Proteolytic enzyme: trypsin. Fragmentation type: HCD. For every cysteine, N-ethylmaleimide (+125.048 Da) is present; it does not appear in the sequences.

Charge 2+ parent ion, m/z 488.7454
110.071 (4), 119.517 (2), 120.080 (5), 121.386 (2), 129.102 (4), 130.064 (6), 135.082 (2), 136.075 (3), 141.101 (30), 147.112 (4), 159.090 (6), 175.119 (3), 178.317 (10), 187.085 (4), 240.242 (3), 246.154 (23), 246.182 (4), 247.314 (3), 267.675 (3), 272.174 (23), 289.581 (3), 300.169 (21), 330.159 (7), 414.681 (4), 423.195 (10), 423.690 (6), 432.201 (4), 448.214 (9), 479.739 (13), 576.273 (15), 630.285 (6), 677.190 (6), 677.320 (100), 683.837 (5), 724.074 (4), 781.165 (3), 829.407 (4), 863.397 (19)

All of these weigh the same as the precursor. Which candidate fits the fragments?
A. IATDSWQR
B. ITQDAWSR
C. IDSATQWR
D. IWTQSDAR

Chosen: D (IWTQSDAR). Match counts for b and y ions: 3 for A, 3 for B, 3 for C and 8 for D.

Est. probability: 0.99
Fragment matches:
| m/z | ion |
|---|---|
| 159.090 | W immonium |
| 175.119 | y1 |
| 246.154 | y2 |
| 272.174 | a2 |
| 300.169 | b2 |
| 330.159 | y6-H2O(2+) |
| 423.195 | y7-H2O(2+) |
| 423.690 | y7-NH3(2+) |
| 432.201 | y7(2+) |
| 448.214 | y4 |
| 479.739 | prec-H2O(2+) |
| 576.273 | y5 |
| 677.320 | y6 |
| 863.397 | y7 |